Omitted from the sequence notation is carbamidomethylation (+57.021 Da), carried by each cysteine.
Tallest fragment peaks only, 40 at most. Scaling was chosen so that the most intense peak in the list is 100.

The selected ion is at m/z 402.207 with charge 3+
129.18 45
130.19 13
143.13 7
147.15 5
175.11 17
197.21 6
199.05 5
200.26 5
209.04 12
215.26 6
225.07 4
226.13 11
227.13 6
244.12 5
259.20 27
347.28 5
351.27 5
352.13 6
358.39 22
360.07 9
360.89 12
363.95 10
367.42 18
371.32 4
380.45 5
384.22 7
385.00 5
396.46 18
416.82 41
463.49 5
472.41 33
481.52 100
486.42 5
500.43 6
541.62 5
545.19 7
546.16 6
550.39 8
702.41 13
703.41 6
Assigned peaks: y1 at 175.11; y3 2+ at 259.20; y5 2+ at 360.07; y6 2+ at 416.82; y7 2+ at 481.52; y8 3+ at 363.95; b2 at 244.12; b4 at 486.42; y5-NH3 at 702.41; y7-H2O 2+ at 472.41; b2-H2O at 226.13; precursor-H2O 3+ at 396.46; y5-NH3 M+1 at 703.41
Proposed sequence: DKEISDRWR
Est. probability: 99%
Modified residues: none
Monoisotopic mass: 1203.5996 Da
Matched intensity: 55%
Backbone bonds with an ion: 6 of 8
Observed mass: 1203.599 Da
Order not shown by the fragments: S5-D6, R7-W8

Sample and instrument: Sample from Methylorubrum extorquens PA1. Protein cleavage by trypsin. The instrument in this experiment was Orbitrap Fusion; ions were fragmented by HCD. Fragments were measured at unit resolution, so match them within 0.5 m/z.